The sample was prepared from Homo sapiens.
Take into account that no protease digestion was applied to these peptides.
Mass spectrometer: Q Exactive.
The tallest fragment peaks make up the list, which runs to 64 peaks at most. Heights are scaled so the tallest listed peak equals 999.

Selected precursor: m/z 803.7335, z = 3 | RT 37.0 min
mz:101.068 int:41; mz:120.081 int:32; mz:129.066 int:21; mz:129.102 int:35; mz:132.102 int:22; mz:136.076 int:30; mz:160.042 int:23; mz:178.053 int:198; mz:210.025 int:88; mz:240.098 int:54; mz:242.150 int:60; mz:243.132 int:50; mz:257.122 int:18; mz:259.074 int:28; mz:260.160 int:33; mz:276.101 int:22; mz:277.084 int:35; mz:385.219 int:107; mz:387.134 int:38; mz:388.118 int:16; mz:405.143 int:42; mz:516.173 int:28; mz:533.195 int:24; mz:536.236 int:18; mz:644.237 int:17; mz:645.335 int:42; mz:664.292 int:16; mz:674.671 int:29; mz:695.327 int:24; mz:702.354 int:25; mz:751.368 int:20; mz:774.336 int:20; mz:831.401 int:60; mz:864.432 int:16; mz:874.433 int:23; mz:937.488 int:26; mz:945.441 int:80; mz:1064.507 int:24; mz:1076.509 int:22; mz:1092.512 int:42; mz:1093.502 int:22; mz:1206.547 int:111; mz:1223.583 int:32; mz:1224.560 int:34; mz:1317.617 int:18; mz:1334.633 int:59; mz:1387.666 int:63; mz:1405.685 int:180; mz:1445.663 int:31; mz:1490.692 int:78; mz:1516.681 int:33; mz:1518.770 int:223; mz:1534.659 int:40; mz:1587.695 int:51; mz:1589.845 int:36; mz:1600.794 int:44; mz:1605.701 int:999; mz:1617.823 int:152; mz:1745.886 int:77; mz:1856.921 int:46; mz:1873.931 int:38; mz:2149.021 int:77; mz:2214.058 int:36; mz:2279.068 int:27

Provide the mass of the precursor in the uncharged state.
It comes to 2408.179 Da, via (m/z − 1.00728) × 3.

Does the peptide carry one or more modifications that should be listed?
Yes. Modification(s): oxidation on M17.

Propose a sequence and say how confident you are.
- RVEPYGENFNKALVQQM(+15.99)EQL | very high

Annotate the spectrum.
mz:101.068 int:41 [?]; mz:120.081 int:32 [b2-NH3²⁺]; mz:129.066 int:21 [?]; mz:129.102 int:35 [?]; mz:132.102 int:22 [y1]; mz:136.076 int:30 [Imm-Y]; mz:160.042 int:23 [?]; mz:178.053 int:198 [?]; mz:210.025 int:88 [?]; mz:240.098 int:54 [?]; mz:242.150 int:60 [y2-H2O]; mz:243.132 int:50 [y2-NH3]; mz:257.122 int:18 [QQ internal]; mz:259.074 int:28 [M(+15.99)E-H2O internal]; mz:260.160 int:33 [y2]; mz:276.101 int:22 [QM(+15.99) internal]; mz:277.084 int:35 [M(+15.99)E internal]; mz:385.219 int:107 [b3]; mz:387.134 int:38 [QM(+15.99)E-H2O internal]; mz:388.118 int:16 [?]; mz:405.143 int:42 [QM(+15.99)E internal]; mz:516.173 int:28 [?]; mz:533.195 int:24 [?]; mz:536.236 int:18 [y4]; mz:644.237 int:17 [?]; mz:645.335 int:42 [b5]; mz:664.292 int:16 [y5]; mz:674.671 int:29 [?]; mz:695.327 int:24 [?]; mz:702.354 int:25 [b6]; mz:751.368 int:20 [b13-NH3²⁺]; mz:774.336 int:20 [y6-H2O]; mz:831.401 int:60 [b7]; mz:864.432 int:16 [b15-H2O²⁺]; mz:874.433 int:23 [y15-NH3²⁺]; mz:937.488 int:26 [b16²⁺]; mz:945.441 int:80 [b8]; mz:1064.507 int:24 [?]; mz:1076.509 int:22 [?]; mz:1092.512 int:42 [b9]; mz:1093.502 int:22 [?]; mz:1206.547 int:111 [b10]; mz:1223.583 int:32 [?]; mz:1224.560 int:34 [?]; mz:1317.617 int:18 [b11-NH3]; mz:1334.633 int:59 [b11]; mz:1387.666 int:63 [b12-H2O]; mz:1405.685 int:180 [b12]; mz:1445.663 int:31 [?]; mz:1490.692 int:78 [?]; mz:1516.681 int:33 [?]; mz:1518.770 int:223 [b13]; mz:1534.659 int:40 [?]; mz:1587.695 int:51 [?]; mz:1589.845 int:36 [a14]; mz:1600.794 int:44 [b14-NH3]; mz:1605.701 int:999 [?]; mz:1617.823 int:152 [b14]; mz:1745.886 int:77 [b15]; mz:1856.921 int:46 [b16-NH3]; mz:1873.931 int:38 [b16]; mz:2149.021 int:77 [?]; mz:2214.058 int:36 [?]; mz:2279.068 int:27 [?]

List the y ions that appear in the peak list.
y1, y2, y4 and y5.

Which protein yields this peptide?
Apolipoprotein A-IV (APOA4, P06727), residues 306 to 325.

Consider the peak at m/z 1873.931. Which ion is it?
The ion observed at m/z 1873.931 is b16. It represents the first 16 residues (RVEPYGENFNKALVQQ), charge 1+.

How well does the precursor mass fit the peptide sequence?
Error in ppm: -0.3 (calculated m/z 803.7338).